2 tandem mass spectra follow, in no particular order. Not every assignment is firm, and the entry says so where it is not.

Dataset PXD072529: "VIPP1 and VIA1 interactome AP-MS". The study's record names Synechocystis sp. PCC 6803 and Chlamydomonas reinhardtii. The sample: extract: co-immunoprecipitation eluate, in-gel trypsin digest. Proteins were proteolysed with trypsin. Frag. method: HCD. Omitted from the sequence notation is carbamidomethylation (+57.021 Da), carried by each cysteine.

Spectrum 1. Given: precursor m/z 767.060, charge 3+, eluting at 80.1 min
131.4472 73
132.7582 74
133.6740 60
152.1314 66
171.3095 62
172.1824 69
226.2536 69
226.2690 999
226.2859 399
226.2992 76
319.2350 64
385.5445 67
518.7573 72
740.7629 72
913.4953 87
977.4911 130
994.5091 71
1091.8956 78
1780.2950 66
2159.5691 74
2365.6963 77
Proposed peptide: unassigned

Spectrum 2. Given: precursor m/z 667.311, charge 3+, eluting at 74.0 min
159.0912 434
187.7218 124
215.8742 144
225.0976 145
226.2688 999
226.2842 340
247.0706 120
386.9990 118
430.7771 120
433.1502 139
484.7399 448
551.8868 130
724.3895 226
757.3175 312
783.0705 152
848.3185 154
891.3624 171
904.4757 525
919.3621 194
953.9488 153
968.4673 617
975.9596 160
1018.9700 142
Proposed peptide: IPM[Oxidation]GGTDCALPM[Oxidation]IYATEK (prob. 60%)
Labelled peaks: 968.4673 (y8) | 904.4757 (y8-CH4SO) | 484.7399 (y8²⁺) | 724.3895 (y6) | 919.3621 (b9) | 891.3624 (a9) | 848.3185 (b8)